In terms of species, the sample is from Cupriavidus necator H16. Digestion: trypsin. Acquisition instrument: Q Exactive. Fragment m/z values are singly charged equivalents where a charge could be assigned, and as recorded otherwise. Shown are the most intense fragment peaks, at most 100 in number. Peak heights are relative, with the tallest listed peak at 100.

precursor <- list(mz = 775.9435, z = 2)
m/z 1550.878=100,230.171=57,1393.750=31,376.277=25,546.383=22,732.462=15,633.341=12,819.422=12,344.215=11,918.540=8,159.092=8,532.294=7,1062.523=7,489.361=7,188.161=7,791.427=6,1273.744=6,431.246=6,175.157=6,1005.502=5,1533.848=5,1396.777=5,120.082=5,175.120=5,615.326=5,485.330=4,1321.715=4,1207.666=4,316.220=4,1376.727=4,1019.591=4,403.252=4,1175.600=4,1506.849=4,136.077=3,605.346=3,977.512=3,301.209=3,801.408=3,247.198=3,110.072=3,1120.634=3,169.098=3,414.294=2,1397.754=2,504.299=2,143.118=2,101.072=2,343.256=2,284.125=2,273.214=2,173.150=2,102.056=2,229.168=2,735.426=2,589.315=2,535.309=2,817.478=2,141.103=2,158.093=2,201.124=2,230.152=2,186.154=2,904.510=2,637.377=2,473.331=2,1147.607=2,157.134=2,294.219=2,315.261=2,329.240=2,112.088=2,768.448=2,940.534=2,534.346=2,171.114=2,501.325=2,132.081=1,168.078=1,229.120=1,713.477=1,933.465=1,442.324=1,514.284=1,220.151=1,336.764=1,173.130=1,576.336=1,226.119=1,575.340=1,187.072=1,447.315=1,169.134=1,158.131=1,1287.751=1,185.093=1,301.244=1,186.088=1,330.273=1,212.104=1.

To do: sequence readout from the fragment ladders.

Precursor m/z 775.9435 at 2+ works out to 1549.872 Da neutral mass.

y-ion ladder, read starting at the C-terminus, from H2O plus a proton (19.018):
y1 376.277: +357.259 = K(+229.16)
y2 489.361: +113.084 = L/I
y3 546.383: +57.022 = G
y4 732.462: +186.079 = W
y5 918.540: +186.078 = W
y6 1019.591: +101.051 = T
y7 1120.634: +101.043 = T
y8 1207.666: +87.032 = S
MH+ minus the last y ion: 343.21 = N with the terminal +229.16

The b series is read from the N-terminus and starts from a proton (1.007):
b1 344.215: +343.208 = N with the terminal +229.16
b2 431.246: +87.031 = S
b3 532.294: +101.048 = T
b4 633.341: +101.047 = T
b5 819.422: +186.081 = W
b6 1005.502: +186.080 = W
b7 1062.523: +57.021 = G
b8 1175.600: +113.077 = L/I
Delta mass, final b ion to full peptide (MH+ minus water): 357.27 = K(+229.16)

matched_peptide = [TMT6plex]-NSTTWWGLK[TMT6plex]; calculated_mass = 1549.866 Da. The mass differences alone cannot distinguish L from I.

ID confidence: secure, 99%
Matched peaks: imm. W = 159.092; cleaved tag = 230.171; a1 = 316.220; b1 = 344.215; y1 = 376.277; a2 = 403.252; b2 = 431.246; y2 = 489.361; a3 = 504.299; b3-H2O = 514.284; b3 = 532.294; y3 = 546.383; a4 = 605.346; b4-H2O = 615.326; b4 = 633.341; y4 = 732.462; a5 = 791.427; b5-H2O = 801.408; b5 = 819.422; y5 = 918.540; a6 = 977.512; b6 = 1005.502; y6 = 1019.591; b7 = 1062.523; y7 = 1120.634; a8 = 1147.607; b8 = 1175.600; y8 = 1207.666; parent = 1550.878